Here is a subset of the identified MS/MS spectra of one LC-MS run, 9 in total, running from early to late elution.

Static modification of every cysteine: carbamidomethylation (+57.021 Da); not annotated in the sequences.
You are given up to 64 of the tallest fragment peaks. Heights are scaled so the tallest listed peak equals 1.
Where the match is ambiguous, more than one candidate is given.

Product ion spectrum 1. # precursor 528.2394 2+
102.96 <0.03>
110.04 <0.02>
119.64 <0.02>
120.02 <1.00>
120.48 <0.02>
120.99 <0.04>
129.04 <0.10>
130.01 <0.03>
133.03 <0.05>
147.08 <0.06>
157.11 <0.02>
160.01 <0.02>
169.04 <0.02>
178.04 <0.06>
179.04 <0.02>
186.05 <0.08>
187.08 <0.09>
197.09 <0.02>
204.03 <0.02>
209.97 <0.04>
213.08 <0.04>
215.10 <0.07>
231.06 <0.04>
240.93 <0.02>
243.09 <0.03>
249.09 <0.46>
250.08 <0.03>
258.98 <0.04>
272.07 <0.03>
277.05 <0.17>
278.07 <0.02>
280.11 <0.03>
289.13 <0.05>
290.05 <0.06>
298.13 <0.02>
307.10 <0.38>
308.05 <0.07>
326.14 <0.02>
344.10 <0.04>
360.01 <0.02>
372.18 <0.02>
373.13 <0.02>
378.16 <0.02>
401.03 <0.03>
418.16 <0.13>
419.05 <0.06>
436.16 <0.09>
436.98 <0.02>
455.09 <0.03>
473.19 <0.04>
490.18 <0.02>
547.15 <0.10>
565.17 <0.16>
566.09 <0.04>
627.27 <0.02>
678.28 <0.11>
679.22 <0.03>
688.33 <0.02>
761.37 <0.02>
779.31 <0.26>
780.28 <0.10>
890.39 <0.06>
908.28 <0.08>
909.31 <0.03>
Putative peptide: FETLEECK, 99%
Annotated peaks:
129.04	y1-H2O
147.08	y1
249.09	a2
258.98	b2-H2O
277.05	b2
289.13	y2-H2O
290.05	y2-NH3
307.10	y2
378.16	b3
418.16	y3-H2O
436.16	y3
436.98	y3 iso1
473.19	b4-H2O
547.15	y4-H2O
565.17	y4
566.09	y4 iso1
678.28	y5
679.22	y5 iso1
761.37	y6-H2O
779.31	y6
780.28	y6 iso1
890.39	y7-H2O
908.28	y7
909.31	b7

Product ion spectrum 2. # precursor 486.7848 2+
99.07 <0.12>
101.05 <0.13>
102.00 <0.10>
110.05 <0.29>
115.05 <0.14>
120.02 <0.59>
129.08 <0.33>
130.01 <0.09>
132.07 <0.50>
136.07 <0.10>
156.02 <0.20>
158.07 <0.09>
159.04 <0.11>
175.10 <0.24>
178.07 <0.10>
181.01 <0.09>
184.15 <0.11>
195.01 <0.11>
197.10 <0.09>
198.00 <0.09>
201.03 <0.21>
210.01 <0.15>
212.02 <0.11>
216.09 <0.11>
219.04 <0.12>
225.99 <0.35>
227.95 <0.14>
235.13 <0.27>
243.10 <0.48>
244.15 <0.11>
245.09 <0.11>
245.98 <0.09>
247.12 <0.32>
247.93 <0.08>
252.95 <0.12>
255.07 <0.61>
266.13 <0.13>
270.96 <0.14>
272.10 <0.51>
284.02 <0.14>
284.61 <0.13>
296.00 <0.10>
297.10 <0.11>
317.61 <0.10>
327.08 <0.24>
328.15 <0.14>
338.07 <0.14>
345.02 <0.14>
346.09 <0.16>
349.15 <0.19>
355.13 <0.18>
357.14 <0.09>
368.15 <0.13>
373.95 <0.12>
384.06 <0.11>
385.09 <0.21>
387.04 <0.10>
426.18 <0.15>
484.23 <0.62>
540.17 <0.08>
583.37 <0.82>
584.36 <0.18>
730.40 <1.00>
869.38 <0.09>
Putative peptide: NQFVVIPR, 99%
Annotated peaks:
120.02	F immonium
158.07	y1-NH3
175.10	y1
225.99	b2-NH3
243.10	b2
255.07	y2-NH3
272.10	y2
368.15	y3-NH3
385.09	y3
484.23	y4
583.37	y5
584.36	y5 iso1
730.40	y6

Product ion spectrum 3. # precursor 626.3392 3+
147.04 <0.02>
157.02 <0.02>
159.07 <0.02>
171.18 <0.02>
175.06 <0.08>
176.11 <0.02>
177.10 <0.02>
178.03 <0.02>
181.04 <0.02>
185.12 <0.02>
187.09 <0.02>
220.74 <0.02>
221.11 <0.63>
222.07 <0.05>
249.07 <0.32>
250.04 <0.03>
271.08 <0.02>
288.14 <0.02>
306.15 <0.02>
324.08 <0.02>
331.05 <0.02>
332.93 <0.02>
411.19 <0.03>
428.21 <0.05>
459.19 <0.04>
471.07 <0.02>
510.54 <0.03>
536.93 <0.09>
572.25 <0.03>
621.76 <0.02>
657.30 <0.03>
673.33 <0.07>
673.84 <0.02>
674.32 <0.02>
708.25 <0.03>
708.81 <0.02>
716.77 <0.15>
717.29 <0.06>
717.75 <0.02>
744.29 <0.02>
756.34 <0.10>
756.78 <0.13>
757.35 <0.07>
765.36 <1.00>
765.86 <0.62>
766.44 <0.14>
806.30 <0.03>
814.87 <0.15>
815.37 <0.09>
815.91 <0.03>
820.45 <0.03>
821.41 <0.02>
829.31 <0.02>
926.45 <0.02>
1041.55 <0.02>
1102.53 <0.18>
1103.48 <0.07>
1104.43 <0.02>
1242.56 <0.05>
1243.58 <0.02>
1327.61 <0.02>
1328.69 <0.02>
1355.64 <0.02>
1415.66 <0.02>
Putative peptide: TFVPSSRPGQFTLGNIR, 99%
Annotated peaks:
157.02	y1-H2O
175.06	y1
221.11	a2
249.07	b2
271.08	y2-NH3
288.14	y2
459.19	y4
572.25	y5
716.77	y13++
756.34	y14-H2O++
765.36	y14++
814.87	y15++
820.45	y7
821.41	y7 iso1
1102.53	y10
1103.48	y10 iso1
1327.61	y12-H2O
1328.69	y12-NH3
1415.66	y13-NH3

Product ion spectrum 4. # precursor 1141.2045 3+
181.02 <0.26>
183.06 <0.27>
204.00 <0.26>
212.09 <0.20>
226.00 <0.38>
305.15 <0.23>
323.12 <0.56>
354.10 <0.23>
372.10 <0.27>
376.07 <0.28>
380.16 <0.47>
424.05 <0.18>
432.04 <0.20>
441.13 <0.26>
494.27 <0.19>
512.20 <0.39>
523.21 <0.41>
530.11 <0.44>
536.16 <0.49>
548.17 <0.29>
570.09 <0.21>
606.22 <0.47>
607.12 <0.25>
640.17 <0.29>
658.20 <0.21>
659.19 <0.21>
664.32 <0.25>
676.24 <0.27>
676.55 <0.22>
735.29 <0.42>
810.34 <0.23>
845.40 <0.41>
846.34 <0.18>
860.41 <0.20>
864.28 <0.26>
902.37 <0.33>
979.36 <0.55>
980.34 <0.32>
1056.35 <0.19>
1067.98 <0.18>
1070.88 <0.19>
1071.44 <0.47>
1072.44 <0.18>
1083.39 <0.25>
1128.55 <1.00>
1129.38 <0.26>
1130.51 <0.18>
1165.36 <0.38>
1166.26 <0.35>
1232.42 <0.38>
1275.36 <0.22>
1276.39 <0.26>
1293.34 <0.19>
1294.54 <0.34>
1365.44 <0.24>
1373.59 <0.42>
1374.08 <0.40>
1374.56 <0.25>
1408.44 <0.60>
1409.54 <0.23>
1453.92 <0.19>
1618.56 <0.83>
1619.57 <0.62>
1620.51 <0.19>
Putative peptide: SGSGTSAQPEGPPKPPGSLAPLDQWDEAQCASAK, 99%
Annotated peaks:
204.00	a3
305.15	y3
372.10	b5-H2O
376.07	y4
530.11	b7-H2O
536.16	y5
548.17	b7
658.20	b8-H2O
664.32	y6
676.24	b8
735.29	y7
810.34	b18++
845.40	y15++
864.28	y8
902.37	b20++ or b10
979.36	y9
980.34	y9 iso1
1056.35	b12
1071.44	y20++
1165.36	y10
1232.42	y23++
1275.36	y11-H2O
1276.39	y11-NH3
1293.34	y11
1373.59	y26++
1408.44	y12
1409.54	y12 iso1
1618.56	y14
1619.57	y14 iso1

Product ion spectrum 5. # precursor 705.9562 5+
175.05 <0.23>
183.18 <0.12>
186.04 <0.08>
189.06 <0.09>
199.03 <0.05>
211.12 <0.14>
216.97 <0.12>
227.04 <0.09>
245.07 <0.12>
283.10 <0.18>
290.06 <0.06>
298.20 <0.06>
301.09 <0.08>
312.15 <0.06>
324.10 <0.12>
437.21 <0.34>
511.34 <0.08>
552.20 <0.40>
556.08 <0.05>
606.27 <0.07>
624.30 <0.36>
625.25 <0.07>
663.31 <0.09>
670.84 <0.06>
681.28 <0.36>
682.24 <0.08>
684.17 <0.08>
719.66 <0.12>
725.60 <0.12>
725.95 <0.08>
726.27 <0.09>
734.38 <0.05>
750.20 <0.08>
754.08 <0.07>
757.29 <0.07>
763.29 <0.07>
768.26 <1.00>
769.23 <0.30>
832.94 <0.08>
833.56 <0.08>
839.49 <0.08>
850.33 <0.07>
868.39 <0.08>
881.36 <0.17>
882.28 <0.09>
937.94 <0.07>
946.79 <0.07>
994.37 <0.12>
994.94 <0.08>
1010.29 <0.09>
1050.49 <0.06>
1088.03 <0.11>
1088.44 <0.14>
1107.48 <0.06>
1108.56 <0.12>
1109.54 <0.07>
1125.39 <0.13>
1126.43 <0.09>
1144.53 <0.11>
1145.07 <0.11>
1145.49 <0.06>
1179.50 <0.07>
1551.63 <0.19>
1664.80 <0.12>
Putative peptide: DGKPLLPEAEEKPKPLSESELIDELSEDFDR, 99%
Annotated peaks:
175.05	y1
283.10	b3-H2O
290.06	y2
301.09	b3
437.21	y3
511.34	b5
552.20	y4
606.27	b6-H2O
624.30	b6
625.25	b6 iso1
663.31	y5-H2O
681.28	y5
682.24	y5 iso1
750.20	y6-H2O
768.26	y6
769.23	y6 iso1
839.49	b23+++
850.33	b8
881.36	y7
882.28	y7 iso1
1010.29	y8
1050.49	b10
1088.44	b20++
1107.48	y9-H2O
1125.39	y9
1126.43	y9 iso1
1144.53	b21++
1179.50	b11

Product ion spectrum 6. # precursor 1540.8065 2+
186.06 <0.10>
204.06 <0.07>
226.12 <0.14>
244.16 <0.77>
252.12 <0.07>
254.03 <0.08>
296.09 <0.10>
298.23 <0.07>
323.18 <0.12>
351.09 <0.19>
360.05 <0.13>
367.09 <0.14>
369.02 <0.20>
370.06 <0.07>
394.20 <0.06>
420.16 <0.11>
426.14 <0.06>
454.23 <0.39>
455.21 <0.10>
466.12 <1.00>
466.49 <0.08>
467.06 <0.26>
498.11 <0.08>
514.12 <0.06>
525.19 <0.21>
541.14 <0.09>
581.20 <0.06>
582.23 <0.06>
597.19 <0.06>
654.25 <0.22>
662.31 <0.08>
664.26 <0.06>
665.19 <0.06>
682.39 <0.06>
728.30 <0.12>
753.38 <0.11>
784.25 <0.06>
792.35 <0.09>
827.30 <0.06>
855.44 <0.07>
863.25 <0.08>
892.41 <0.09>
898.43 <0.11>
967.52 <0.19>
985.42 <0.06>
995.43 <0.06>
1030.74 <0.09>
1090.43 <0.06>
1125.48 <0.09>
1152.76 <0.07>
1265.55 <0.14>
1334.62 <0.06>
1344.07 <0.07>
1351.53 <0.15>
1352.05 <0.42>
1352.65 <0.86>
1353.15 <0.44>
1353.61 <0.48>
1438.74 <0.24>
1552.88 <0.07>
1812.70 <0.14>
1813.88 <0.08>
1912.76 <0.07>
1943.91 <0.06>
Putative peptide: YTLPPGVDPTQVSSSLSPEGTLTVEAPLPK, 90%
Annotated peaks:
226.12	y2-H2O
244.16	y2
360.05	b3-H2O
454.23	y4
455.21	y4 iso1
525.19	y5
654.25	y6
728.30	b7
753.38	y7
863.25	y17++
967.52	y9
1125.48	y11
1334.62	y13-NH3
1351.53	y13
1352.65	y27++
1438.74	y14
1812.70	y18
1813.88	y18 iso1

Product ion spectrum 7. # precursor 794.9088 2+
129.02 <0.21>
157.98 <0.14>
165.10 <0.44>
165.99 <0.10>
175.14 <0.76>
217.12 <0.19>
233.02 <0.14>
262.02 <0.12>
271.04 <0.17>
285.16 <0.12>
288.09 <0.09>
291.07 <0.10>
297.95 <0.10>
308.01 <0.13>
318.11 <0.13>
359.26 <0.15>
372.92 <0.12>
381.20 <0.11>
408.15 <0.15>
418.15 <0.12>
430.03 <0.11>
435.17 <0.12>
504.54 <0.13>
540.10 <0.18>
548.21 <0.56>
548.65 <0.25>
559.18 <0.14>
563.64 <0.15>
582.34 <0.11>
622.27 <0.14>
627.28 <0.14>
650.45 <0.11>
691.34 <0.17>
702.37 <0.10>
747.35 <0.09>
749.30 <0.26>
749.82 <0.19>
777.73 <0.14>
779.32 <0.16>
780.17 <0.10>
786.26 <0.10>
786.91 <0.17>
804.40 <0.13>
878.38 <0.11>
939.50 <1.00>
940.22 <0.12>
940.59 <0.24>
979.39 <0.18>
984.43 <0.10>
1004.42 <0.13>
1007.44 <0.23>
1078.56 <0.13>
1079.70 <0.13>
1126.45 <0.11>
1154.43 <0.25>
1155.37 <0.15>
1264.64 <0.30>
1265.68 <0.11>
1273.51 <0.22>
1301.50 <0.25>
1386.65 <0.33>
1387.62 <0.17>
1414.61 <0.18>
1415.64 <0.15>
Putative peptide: FCADRPFLFFIR, 99%
Annotated peaks:
175.14	y1
288.09	y2
308.01	b2
418.15	y3-NH3
435.17	y3
548.21	y8++
582.34	y4
622.27	a5
747.35	b6
939.50	y7
979.39	a8
1007.44	b8
1078.56	y8-NH3
1126.45	a9
1154.43	b9
1155.37	b9 iso1
1264.64	y10-NH3
1265.68	y10-NH3 iso1
1301.50	b10
1386.65	a11
1414.61	b11
1415.64	b11 iso1

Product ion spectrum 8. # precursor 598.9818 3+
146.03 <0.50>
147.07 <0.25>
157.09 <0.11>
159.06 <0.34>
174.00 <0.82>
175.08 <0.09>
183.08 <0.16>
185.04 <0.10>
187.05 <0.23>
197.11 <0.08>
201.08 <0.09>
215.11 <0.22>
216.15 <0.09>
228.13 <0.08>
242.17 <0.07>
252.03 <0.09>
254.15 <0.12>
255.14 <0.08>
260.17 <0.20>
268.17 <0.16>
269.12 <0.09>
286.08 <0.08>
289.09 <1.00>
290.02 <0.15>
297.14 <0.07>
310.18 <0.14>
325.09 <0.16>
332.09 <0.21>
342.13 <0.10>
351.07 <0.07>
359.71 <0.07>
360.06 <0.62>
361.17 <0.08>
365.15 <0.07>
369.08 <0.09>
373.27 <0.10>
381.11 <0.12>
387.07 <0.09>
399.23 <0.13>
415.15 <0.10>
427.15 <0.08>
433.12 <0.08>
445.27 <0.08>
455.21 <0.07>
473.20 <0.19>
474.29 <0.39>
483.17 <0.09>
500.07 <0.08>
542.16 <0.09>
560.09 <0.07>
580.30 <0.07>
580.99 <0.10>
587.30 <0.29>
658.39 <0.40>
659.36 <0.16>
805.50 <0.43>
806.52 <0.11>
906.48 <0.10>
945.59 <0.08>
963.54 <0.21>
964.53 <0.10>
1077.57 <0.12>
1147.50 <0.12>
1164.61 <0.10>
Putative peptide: (+42.01)-MDALSASNGTFALTLLK, 99%
Annotated peaks:
146.03	a1
147.07	y1
174.00	b1
187.05	y3++
242.17	y2-H2O
260.17	y2
289.09	b2
332.09	a3
342.13	b3-H2O
359.71	b7++
360.06	b3
361.17	b3 iso1
373.27	y3
455.21	b4-H2O
473.20	b4
474.29	y4
542.16	b5-H2O
587.30	y5
658.39	y6
659.36	y6 iso1
805.50	y7
806.52	y7 iso1
906.48	y8
945.59	y9-H2O
963.54	y9
964.53	y9 iso1
1077.57	y10
1164.61	y11

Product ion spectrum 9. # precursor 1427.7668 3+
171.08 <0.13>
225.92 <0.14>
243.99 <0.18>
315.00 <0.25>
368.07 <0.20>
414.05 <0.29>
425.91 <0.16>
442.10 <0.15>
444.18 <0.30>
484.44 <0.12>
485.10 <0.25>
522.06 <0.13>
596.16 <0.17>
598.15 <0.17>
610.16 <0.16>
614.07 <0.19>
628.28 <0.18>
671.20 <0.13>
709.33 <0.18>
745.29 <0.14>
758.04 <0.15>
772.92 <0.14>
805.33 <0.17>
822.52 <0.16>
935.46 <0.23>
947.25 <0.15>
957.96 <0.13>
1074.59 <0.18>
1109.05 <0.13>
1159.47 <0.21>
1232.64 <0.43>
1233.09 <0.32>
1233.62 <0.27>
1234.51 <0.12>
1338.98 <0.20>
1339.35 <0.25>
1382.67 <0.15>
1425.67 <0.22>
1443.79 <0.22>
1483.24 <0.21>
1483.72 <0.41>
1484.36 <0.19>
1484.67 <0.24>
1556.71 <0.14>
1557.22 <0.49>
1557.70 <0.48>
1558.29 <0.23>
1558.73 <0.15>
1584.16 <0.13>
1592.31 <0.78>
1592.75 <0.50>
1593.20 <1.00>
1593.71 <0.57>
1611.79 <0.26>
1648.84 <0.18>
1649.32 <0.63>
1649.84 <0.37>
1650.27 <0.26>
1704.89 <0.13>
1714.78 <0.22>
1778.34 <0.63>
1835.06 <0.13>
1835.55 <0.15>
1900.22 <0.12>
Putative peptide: VADQAELEEIAFDSSLVFTATEFRPAPLQAVLPGLLGPLR, 99%
Annotated peaks:
171.08	b2
368.07	y3-NH3
414.05	b4
442.10	y4
485.10	b5
596.16	b6-H2O
614.07	b6
758.04	y15++
805.33	y8-NH3
822.52	y8
935.46	y9
957.96	y18++
1109.05	y21++
1159.47	y22++
1232.64	y23++
1233.62	y12
1234.51	y12 iso1
1338.98	y25++
1382.67	y26++
1425.67	y27++
1443.79	y14
1483.72	y28++
1557.22	y29++
1592.31	y30++
1611.79	y16
1649.32	y31++
1778.34	y33++

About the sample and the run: For digestion, trypsin was used. The spectra were recorded with HCD fragmentation. Fragment m/z values are accurate only to about 0.5.